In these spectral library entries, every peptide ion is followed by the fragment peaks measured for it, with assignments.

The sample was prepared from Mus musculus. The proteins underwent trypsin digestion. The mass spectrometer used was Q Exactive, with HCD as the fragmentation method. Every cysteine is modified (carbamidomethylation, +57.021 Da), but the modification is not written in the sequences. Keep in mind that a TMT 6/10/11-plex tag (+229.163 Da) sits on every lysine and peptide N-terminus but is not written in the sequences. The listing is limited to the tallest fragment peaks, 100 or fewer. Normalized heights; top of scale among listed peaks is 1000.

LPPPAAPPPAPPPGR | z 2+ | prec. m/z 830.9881
<peaks>
mass=110.071;height=71,
mass=112.087;height=30 imm. R-NH3,
mass=114.811;height=29,
mass=136.075;height=53,
mass=136.341;height=29,
mass=136.653;height=32,
mass=138.055;height=154,
mass=141.102;height=38 internal PA-CO,
mass=146.525;height=41,
mass=158.092;height=29 y1-NH3,
mass=164.904;height=29,
mass=164.954;height=32,
mass=165.368;height=40,
mass=165.521;height=30,
mass=167.118;height=94 internal PP-CO,
mass=168.065;height=43,
mass=169.097;height=53 internal PA,
mass=173.149;height=80,
mass=175.119;height=95 y1,
mass=175.156;height=38,
mass=176.159;height=44,
mass=186.152;height=35,
mass=188.159;height=32,
mass=195.113;height=146 internal PP,
mass=203.617;height=35,
mass=204.086;height=35,
mass=204.115;height=40,
mass=204.185;height=38,
mass=229.186;height=36,
mass=230.170;height=1000 cleaved tag,
mass=235.971;height=29,
mass=240.134;height=68 internal PAA,
mass=248.180;height=105,
mass=257.655;height=32,
mass=258.066;height=30,
mass=258.264;height=33,
mass=258.364;height=46,
mass=258.465;height=37,
mass=260.139;height=44,
mass=266.149;height=96 internal PPA,
mass=288.133;height=31,
mass=309.192;height=52,
mass=315.259;height=464 a1,
mass=335.207;height=30,
mass=336.619;height=36,
mass=336.766;height=28,
mass=337.062;height=31,
mass=337.187;height=196 internal PPAA,
mass=337.357;height=37,
mass=337.507;height=47,
mass=343.254;height=587 b1,
mass=363.202;height=156 internal PPPA,
mass=367.196;height=33,
mass=376.275;height=75,
mass=394.724;height=78 y8^2,
mass=406.244;height=109,
mass=409.218;height=41 y4-NH3,
mass=434.239;height=195 internal PPPAA,
mass=440.307;height=80 b2,
mass=443.250;height=201 y9^2,
mass=458.071;height=42,
mass=458.302;height=40,
mass=458.772;height=28,
mass=459.005;height=29,
mass=459.241;height=33,
mass=459.480;height=40,
mass=463.266;height=51,
mass=506.272;height=79 y5-NH3,
mass=523.298;height=182 y5,
mass=562.815;height=30 y12^2,
mass=611.339;height=313 y13^2,
mass=659.407;height=38,
mass=659.806;height=40,
mass=659.867;height=73 y14^2,
mass=660.208;height=32,
mass=661.088;height=31,
mass=661.501;height=35,
mass=662.722;height=29,
mass=691.388;height=85 y7,
mass=699.379;height=36,
mass=729.392;height=28,
mass=776.484;height=40 b6,
mass=788.439;height=111 y8,
mass=796.434;height=56,
mass=810.363;height=69,
mass=868.466;height=72 y9-NH3,
mass=885.492;height=477 y9,
mass=956.527;height=76 y10,
mass=1027.560;height=57 y11,
mass=1030.592;height=37,
mass=1033.099;height=46,
mass=1033.906;height=55,
mass=1036.289;height=28,
mass=1124.619;height=302 y12,
mass=1221.672;height=211 y13,
mass=1301.691;height=38 y14-NH3,
mass=1318.725;height=675 y14,
mass=1431.803;height=30,
mass=1503.837;height=38,
mass=1505.842;height=31
</peaks>
How sure: 99%

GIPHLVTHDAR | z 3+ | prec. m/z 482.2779
<peaks>
mass=101.071;height=11,
mass=110.071;height=524 imm. H,
mass=112.087;height=19 imm. R-NH3,
mass=114.066;height=19,
mass=115.087;height=15,
mass=116.071;height=15,
mass=138.066;height=11,
mass=144.076;height=15,
mass=158.092;height=45 y1-NH3,
mass=166.061;height=17,
mass=167.092;height=11,
mass=172.071;height=24,
mass=175.118;height=151 y1,
mass=185.164;height=38 internal LV-CO,
mass=186.643;height=23,
mass=187.107;height=10,
mass=195.087;height=16,
mass=207.124;height=41 internal PH-CO,
mass=211.118;height=23 internal TH-CO,
mass=213.159;height=10 internal LV,
mass=222.087;height=11,
mass=229.129;height=42 y2-NH3,
mass=230.170;height=51 cleaved tag,
mass=235.118;height=53 internal PH,
mass=239.113;height=68 internal TH,
mass=246.155;height=608 y2,
mass=249.167;height=69,
mass=249.624;height=39 y4^2,
mass=253.092;height=74 internal HD,
mass=259.196;height=11 a1,
mass=281.088;height=12,
mass=287.191;height=94 b1,
mass=295.702;height=44,
mass=300.148;height=25 y5^2,
mass=303.699;height=273,
mass=317.696;height=399 b4^2,
mass=336.129;height=13 internal THD-H2O,
mass=338.182;height=16 internal VTH,
mass=341.156;height=12,
mass=344.156;height=16 y3-NH3,
mass=354.140;height=56 internal THD,
mass=360.240;height=18,
mass=361.182;height=45 y3,
mass=372.280;height=146 a2,
mass=374.238;height=39 b5^2,
mass=376.275;height=63,
mass=399.272;height=29,
mass=400.275;height=1000 b2,
mass=423.773;height=10 b6^2,
mass=425.176;height=16 internal THDA,
mass=438.208;height=12,
mass=453.207;height=22 internal VTHD,
mass=453.337;height=38,
mass=465.290;height=17 b7-H2O^2,
mass=497.327;height=164 b3,
mass=498.240;height=54 y4,
mass=507.315;height=33,
mass=544.306;height=18,
mass=555.261;height=14,
mass=582.261;height=17 y5-NH3,
mass=599.288;height=169 y5,
mass=606.391;height=66 a4,
mass=634.385;height=158 b4,
mass=665.348;height=10,
mass=680.348;height=10 y6-H2O,
mass=681.330;height=10 y6-NH3,
mass=698.356;height=205 y6,
mass=719.474;height=13 a5,
mass=747.470;height=22 b5,
mass=792.444;height=11,
mass=811.440;height=98 y7,
mass=948.503;height=13 y8,
mass=1032.939;height=10
</peaks>
How sure: 99%

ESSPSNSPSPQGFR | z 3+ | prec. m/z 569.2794
<peaks>
mass=101.071;height=54 imm. Q,
mass=110.071;height=371,
mass=112.087;height=77 imm. R-NH3,
mass=114.832;height=45,
mass=115.087;height=109,
mass=116.071;height=45,
mass=120.081;height=44 imm. F,
mass=136.076;height=137,
mass=157.060;height=64,
mass=157.097;height=260 internal SP-CO,
mass=158.092;height=125 y1-NH3,
mass=158.128;height=51,
mass=164.935;height=44,
mass=165.351;height=49,
mass=167.081;height=146 internal SP-H2O,
mass=175.119;height=312 y1,
mass=185.092;height=251 internal SP,
mass=198.123;height=47 internal PQ-CO,
mass=202.082;height=82 internal SN,
mass=203.595;height=46,
mass=204.087;height=47,
mass=204.166;height=52,
mass=210.123;height=91,
mass=226.118;height=172 internal PQ,
mass=230.170;height=232 cleaved tag,
mass=238.117;height=62,
mass=239.114;height=113,
mass=248.180;height=96,
mass=249.098;height=86,
mass=254.113;height=71,
mass=257.724;height=50,
mass=258.330;height=52,
mass=258.344;height=46,
mass=267.109;height=248,
mass=281.124;height=82 internal PSN-H2O,
mass=283.139;height=48 internal PQG,
mass=299.134;height=82 internal PSN,
mass=302.663;height=293 y5^2,
mass=309.191;height=76,
mass=310.196;height=124,
mass=314.181;height=47,
mass=331.217;height=51 a1,
mass=332.191;height=170,
mass=336.561;height=57,
mass=336.581;height=46,
mass=337.319;height=46,
mass=337.464;height=67,
mass=337.486;height=52,
mass=359.212;height=191 b1,
mass=362.182;height=206 y3-NH3,
mass=376.275;height=76,
mass=379.208;height=192 y3,
mass=430.207;height=46 internal PQGF,
mass=446.244;height=215 b2,
mass=457.990;height=47,
mass=458.248;height=55,
mass=458.474;height=48,
mass=458.963;height=45,
mass=459.193;height=65,
mass=459.229;height=49,
mass=459.425;height=60,
mass=459.721;height=49,
mass=490.240;height=54 y4-NH3,
mass=496.956;height=82,
mass=503.266;height=56,
mass=505.282;height=205 a3,
mass=507.267;height=132 y4,
mass=515.266;height=306 b3-H2O,
mass=532.273;height=48,
mass=533.276;height=1000 b3,
mass=551.295;height=48,
mass=567.520;height=48,
mass=586.307;height=58,
mass=587.293;height=85,
mass=604.319;height=644 y5,
mass=659.733;height=68,
mass=660.969;height=60,
mass=661.333;height=49,
mass=661.371;height=53,
mass=689.366;height=117 a5,
mass=691.351;height=245 y6,
mass=699.350;height=260 b5-H2O,
mass=701.334;height=58,
mass=717.361;height=287 b5,
mass=758.394;height=256,
mass=770.392;height=59 y7-H2O,
mass=771.378;height=56 y7-NH3,
mass=788.404;height=763 y7,
mass=803.405;height=64 a6,
mass=831.404;height=230 b6,
mass=871.476;height=104,
mass=875.436;height=91 y8,
mass=890.440;height=63 a7,
mass=900.419;height=45 b7-H2O,
mass=918.433;height=54 b7,
mass=1000.517;height=57,
mass=1030.514;height=87,
mass=1032.137;height=47,
mass=1032.909;height=71,
mass=1033.696;height=58
</peaks>
How sure: 99%

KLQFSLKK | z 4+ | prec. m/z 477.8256
<peaks>
mass=102.055;height=45,
mass=110.071;height=426,
mass=120.081;height=410 imm. F,
mass=136.075;height=119,
mass=155.126;height=65,
mass=156.122;height=51,
mass=158.129;height=38,
mass=158.136;height=44,
mass=159.133;height=57,
mass=173.149;height=87,
mass=175.119;height=76,
mass=175.156;height=44,
mass=176.159;height=64,
mass=186.153;height=66,
mass=188.159;height=74,
mass=229.166;height=32,
mass=230.170;height=962 cleaved tag,
mass=247.196;height=30,
mass=248.180;height=563,
mass=258.395;height=30,
mass=263.139;height=34,
mass=280.220;height=272,
mass=294.217;height=216 b1^2,
mass=301.197;height=36,
mass=313.242;height=32,
mass=336.762;height=153,
mass=350.759;height=121 b2^2,
mass=359.272;height=40,
mass=373.143;height=39,
mass=376.275;height=404 y1,
mass=400.790;height=134,
mass=414.788;height=229 b3^2,
mass=423.812;height=40 y3^2,
mass=432.310;height=40,
mass=433.305;height=30,
mass=447.312;height=56,
mass=458.124;height=38,
mass=459.558;height=35,
mass=467.328;height=128 y4^2,
mass=473.570;height=62 p-NH3^4,
mass=473.820;height=39 p-NH3^4 13C,
mass=474.325;height=84,
mass=487.925;height=96,
mass=488.322;height=78 b4^2,
mass=504.335;height=38,
mass=517.679;height=110,
mass=517.842;height=32,
mass=531.838;height=104 b5^2,
mass=533.946;height=29,
mass=540.862;height=179 y5^2,
mass=560.376;height=168,
mass=574.382;height=60,
mass=576.403;height=31,
mass=578.379;height=50,
mass=578.715;height=78,
mass=583.722;height=55,
mass=584.055;height=439,
mass=584.389;height=1000,
mass=587.427;height=52 b1,
mass=588.382;height=37 b6^2,
mass=594.054;height=40,
mass=594.388;height=49,
mass=596.378;height=37 y6-NH3^2,
mass=601.386;height=39,
mass=603.334;height=69,
mass=604.891;height=103 y6^2,
mass=659.914;height=35,
mass=660.302;height=30,
mass=661.432;height=135 y7^2,
mass=661.550;height=47,
mass=688.443;height=35,
mass=697.454;height=37,
mass=698.954;height=33,
mass=761.499;height=46,
mass=762.503;height=65,
mass=775.516;height=30,
mass=776.520;height=42,
mass=788.504;height=43,
mass=791.012;height=35,
mass=791.519;height=52,
mass=796.517;height=178,
mass=797.516;height=361,
mass=799.527;height=322,
mass=831.447;height=32,
mass=923.594;height=43,
mass=926.596;height=33,
mass=933.648;height=39 y4,
mass=1030.752;height=39,
mass=1033.166;height=40,
mass=1033.949;height=32,
mass=1035.610;height=30,
mass=1164.730;height=33,
mass=1433.909;height=38,
mass=1436.898;height=49,
mass=1442.928;height=47,
mass=1445.917;height=48,
mass=1831.654;height=31,
mass=1833.462;height=43,
mass=1837.381;height=32,
mass=1839.239;height=35
</peaks>
How sure: 99%